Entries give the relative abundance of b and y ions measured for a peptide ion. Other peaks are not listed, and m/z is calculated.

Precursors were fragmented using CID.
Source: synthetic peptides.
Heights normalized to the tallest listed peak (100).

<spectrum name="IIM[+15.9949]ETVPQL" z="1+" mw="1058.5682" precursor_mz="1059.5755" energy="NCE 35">
<mass_to_charge>357.213 374.211 456.282 503.253 557.329 604.301 686.372 703.370 800.422 833.407 928.481 946.491</mass_to_charge>
<rel>7.8 2.8 2.8 5.5 1.6 8.1 3.7 100.0 1.0 1.6 7.0 0.8</rel>
<annotation>"y3" "b3" "y4" "b4" "y5" "b5" "y6" "b6" "b7" "y7" "b8" "y8"</annotation>
</spectrum>

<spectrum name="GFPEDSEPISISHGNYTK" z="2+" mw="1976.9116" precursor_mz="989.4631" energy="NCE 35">
<mass_to_charge>302.150 411.224 431.193 503.751 525.267 546.219 560.293 582.288 608.820 633.251 673.341 716.857 719.347 727.333 762.294 774.370 784.355 806.379 838.892 859.347 865.886 887.418 916.410 919.463 972.431 1006.495 1059.463 1119.579 1172.547 1216.632 1259.579 1345.675 1396.638 1432.707 1453.659 1547.734 1567.702 1676.776 1730.766 1773.829 1831.813</mass_to_charge>
<rel>0.1 1.9 0.5 0.3 0.8 1.7 0.5 4.6 2.2 1.0 0.1 6.2 5.2 0.9 5.9 4.8 0.3 18.7 0.4 0.4 0.5 100.0 1.1 4.3 6.5 13.4 1.2 1.6 3.4 42.3 1.1 4.2 3.9 6.8 0.7 2.0 1.0 1.1 1.3 0.5 0.5</rel>
<annotation>"b3" "y3" "b4" "y9^2" "y4" "b5" "y10^2" "y5" "y11^2" "b6" "y12^2" "y13^2" "y6" "b14^2" "b7" "y14^2" "b15^2" "y7" "y15^2" "b8" "b16^2" "y16^2" "b17^2" "y8" "b9" "y9" "b10" "y10" "b11" "y11" "b12" "y12" "b13" "y13" "b14" "y14" "b15" "y15" "b16" "y16" "b17"</annotation>
</spectrum>

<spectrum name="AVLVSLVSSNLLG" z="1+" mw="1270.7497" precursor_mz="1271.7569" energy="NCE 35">
<mass_to_charge>470.297 583.381 590.314 682.450 689.383 769.482 802.467 856.514 889.499 970.557 988.567 1083.641 1101.651 1196.725</mass_to_charge>
<rel>0.7 5.1 0.4 10.5 12.3 10.5 4.8 3.0 8.8 7.5 2.6 100.0 4.6 82.5</rel>
<annotation>"b5" "b6" "y6" "b7" "y7" "b8" "y8" "b9" "y9" "b10" "y10" "b11" "y11" "b12"</annotation>
</spectrum>

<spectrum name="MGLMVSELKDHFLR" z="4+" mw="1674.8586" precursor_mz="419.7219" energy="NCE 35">
<mass_to_charge>175.119 189.069 191.448 218.139 272.489 288.203 302.153 310.184 344.182 353.198 382.208 408.230 414.539 415.231 433.194 435.271 458.911 463.562 464.772 495.262 501.256 529.293 532.262 552.775 572.809 619.294 622.343 687.357 687.864 694.839 748.337 751.381 815.452 861.421 928.536 989.516 1057.579 1104.543</mass_to_charge>
<rel>1.2 8.0 0.4 2.3 0.5 4.4 10.7 12.8 1.5 1.1 12.3 100.0 0.1 0.1 3.3 5.9 1.5 0.6 9.0 0.2 0.2 10.8 3.0 0.8 34.0 0.4 39.0 0.8 41.1 0.1 0.7 0.1 0.2 0.1 0.1 0.1 0.1 0.1</rel>
<annotation>"y1" "b2" "y4^3" "y3^2" "y6^3" "y2" "b3" "y7^3" "y5^2" "y8^3" "y9^3" "y6^2" "b11^3" "y10^3" "b4" "y3" "y11^3" "b12^3" "y7^2" "b9^2" "b13^3" "y8^2" "b5" "b10^2" "y9^2" "b6" "y10^2" "y5" "y11^2" "b12^2" "b7" "b13^2" "y6" "b8" "y7" "b9" "y8" "b10"</annotation>
</spectrum>

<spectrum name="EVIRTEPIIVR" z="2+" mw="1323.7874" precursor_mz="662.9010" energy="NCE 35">
<mass_to_charge>229.118 274.187 299.208 300.179 342.202 387.271 413.227 469.769 492.303 498.303 500.355 526.311 548.846 575.845 597.408 598.380 599.351 726.451 728.394 825.446 827.499 938.531 983.600 1051.615 1096.684 1150.683 1195.752</mass_to_charge>
<rel>4.0 3.9 0.5 0.9 0.9 5.3 1.8 4.0 4.9 11.4 2.6 3.4 5.2 0.7 100.0 75.7 39.1 15.5 51.3 1.8 46.3 27.0 0.4 26.6 0.4 30.8 0.1</rel>
<annotation>"b2" "y2" "y5^2" "b5^2" "b3" "y3" "b7^2" "b8^2" "y8^2" "b4" "y4" "b9^2" "y9^2" "b10^2" "y5" "y10^2" "b5" "y6" "b6" "b7" "y7" "b8" "y8" "b9" "y9" "b10" "y10"</annotation>
</spectrum>

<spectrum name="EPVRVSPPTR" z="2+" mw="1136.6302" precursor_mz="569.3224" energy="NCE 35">
<mass_to_charge>175.119 227.103 276.167 279.156 291.174 326.171 328.690 334.690 373.219 383.216 406.741 431.743 456.275 470.272 482.267 482.272 504.801 557.304 581.341 656.373 668.373 765.425 812.474 862.478 911.542 963.526 1008.595</mass_to_charge>
<rel>2.7 0.2 0.2 0.1 0.1 0.3 0.1 0.1 0.6 0.1 1.2 0.3 2.5 54.7 2.0 2.0 100.0 8.2 0.6 5.6 2.8 0.1 0.2 0.5 0.1 4.9 0.4</rel>
<annotation>"y1" "b2" "y2" "y5^2" "b5^2" "b3" "y6^2" "b6^2" "y3" "b7^2" "y7^2" "b8^2" "y8^2" "y4" "b9^2" "b4" "y9^2" "y5" "b5" "y6" "b6" "b7" "y7" "b8" "y8" "b9" "y9"</annotation>
</spectrum>

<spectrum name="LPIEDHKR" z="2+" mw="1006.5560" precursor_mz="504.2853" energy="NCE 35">
<mass_to_charge>175.119 211.144 278.154 303.214 324.228 353.182 399.217 417.229 440.273 447.743 453.271 555.300 568.298 684.342 705.357 797.426 833.452 894.479</mass_to_charge>
<rel>9.4 6.8 2.1 2.7 3.9 3.3 15.7 12.8 19.6 100.0 10.1 9.6 12.5 16.6 3.1 18.5 11.7 6.1</rel>
<annotation>"y1" "b2" "y4^2" "y2" "b3" "b6^2" "y6^2" "b7^2" "y3" "y7^2" "b4" "y4" "b5" "y5" "b6" "y6" "b7" "y7"</annotation>
</spectrum>

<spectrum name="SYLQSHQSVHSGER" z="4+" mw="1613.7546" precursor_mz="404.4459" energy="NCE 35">
<mass_to_charge>175.119 181.095 251.103 293.141 300.483 304.162 346.169 358.672 361.183 364.187 375.179 386.191 389.856 417.866 422.701 437.874 448.215 450.220 455.560 466.217 480.888 492.245 509.915 515.751 518.750 562.266 579.277 584.281 585.274 626.295 684.342 716.336 764.369 771.374 844.395 899.433</mass_to_charge>
<rel>0.2 0.1 7.6 0.5 0.1 0.1 0.6 0.1 0.3 0.7 2.3 0.7 1.5 3.0 0.1 0.1 0.8 8.7 100.0 0.2 0.1 0.2 5.2 0.1 0.4 2.4 0.1 0.1 0.2 0.3 0.1 0.1 0.1 0.1 0.1 0.1</rel>
<annotation>"y1" "y3^2" "b2" "y5^2" "y8^3" "y2" "y9^3" "b6^2" "y3" "b3" "y10^3" "y7^2" "b10^3" "y11^3" "b7^2" "b12^3" "y4" "y8^2" "y12^3" "b8^2" "b13^3" "b4" "y13^3" "b9^2" "y9^2" "y10^2" "b5" "b10^2" "y5" "y11^2" "y6" "b6" "y13^2" "y7" "b7" "y8"</annotation>
</spectrum>

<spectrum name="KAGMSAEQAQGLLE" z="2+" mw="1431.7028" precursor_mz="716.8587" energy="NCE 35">
<mass_to_charge>200.139 257.161 261.145 338.160 374.229 388.201 402.189 431.250 475.233 530.248 546.270 559.309 586.790 630.346 643.332 675.313 758.404 803.372 874.409 887.447 958.484 1002.467 1045.516 1059.489 1172.573 1176.557 1233.578 1285.657 1304.615</mass_to_charge>
<rel>0.1 0.4 23.5 0.3 2.2 4.4 0.2 6.0 3.4 3.6 9.5 12.6 42.7 14.7 100.0 15.5 6.9 13.6 23.7 5.7 3.4 30.4 8.4 7.3 61.4 0.9 2.5 3.5 2.9</rel>
<annotation>"b2" "b3" "y2" "b7^2" "y3" "b4" "b8^2" "y4" "b5" "b11^2" "b6" "y5" "b12^2" "y6" "b13^2" "b7" "y7" "b8" "b9" "y8" "y9" "b10" "y10" "b11" "b12" "y11" "y12" "b13" "y13"</annotation>
</spectrum>